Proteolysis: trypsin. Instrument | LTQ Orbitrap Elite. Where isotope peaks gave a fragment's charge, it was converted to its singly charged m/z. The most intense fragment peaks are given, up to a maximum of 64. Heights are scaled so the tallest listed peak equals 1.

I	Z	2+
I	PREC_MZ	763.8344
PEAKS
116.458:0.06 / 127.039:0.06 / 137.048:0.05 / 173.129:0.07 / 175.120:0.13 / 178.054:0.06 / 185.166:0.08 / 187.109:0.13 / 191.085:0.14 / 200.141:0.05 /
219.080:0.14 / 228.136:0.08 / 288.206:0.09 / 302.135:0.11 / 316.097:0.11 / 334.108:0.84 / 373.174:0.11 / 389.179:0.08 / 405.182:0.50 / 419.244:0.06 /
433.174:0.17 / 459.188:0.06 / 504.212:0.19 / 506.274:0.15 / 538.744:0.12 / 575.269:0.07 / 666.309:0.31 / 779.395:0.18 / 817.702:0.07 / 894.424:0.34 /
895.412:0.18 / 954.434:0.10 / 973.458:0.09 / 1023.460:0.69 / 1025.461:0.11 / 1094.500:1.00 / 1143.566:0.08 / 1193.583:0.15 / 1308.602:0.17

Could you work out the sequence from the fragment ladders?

With a charge of 2+, the precursor at m/z 763.8344 amounts to 1525.654 Da as a neutral molecule.

y ions in order from the C-terminus, measured from water plus a proton (19.018):
y1 175.120: +156.102 = R
y2 288.206: +113.086 = L/I
y3 419.244: +131.038 = M
y4 506.274: +87.030 = S
y5 666.309: +160.035 = C(+57.02)
y6 779.395: +113.086 = L/I
y7 894.424: +115.029 = D
y8 1023.460: +129.036 = E
y9 1094.500: +71.040 = A
y10 1193.583: +99.083 = V
y11 1308.602: +115.019 = D
From: last y ion; to: whole peptide (MH+); difference: 218.06 = a mass that would fit A + M(+15.99), or M + S

b series, read from the N-terminus, starting from a proton (1.007):
b2 219.080: +218.073 = a mass that would fit A + M(+15.99), or M + S
b3 334.108: +115.028 = D
b4 433.174: +99.066 = V
b5 504.212: +71.038 = A

These singly charged ions give only part of the sequence: [gap 218.073]DVAEDLC(cam)SMLR. Any L could be I.

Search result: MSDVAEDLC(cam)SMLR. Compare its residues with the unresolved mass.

Gap 218.073 -> MS (218.073)
Its calculated mass is 1525.657 Da, and the precursor gives 1525.654.

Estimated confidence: 99%
Peak annotations: 175.120 [y1], 288.206 [y2], 419.244 [y3], 506.274 [y4], 666.309 [y5], 779.395 [y6], 894.424 [y7], 1023.460 [y8], 1094.500 [y9], 1193.583 [y10], 1308.602 [y11], 219.080 [b2], 334.108 [b3], 433.174 [b4], 504.212 [b5], 538.744 [y9-H2O 2+], 316.097 [b3-H2O], 191.085 [a2], 405.182 [a4], 302.135 [int(SDV)], 373.174 [int(SDVA)]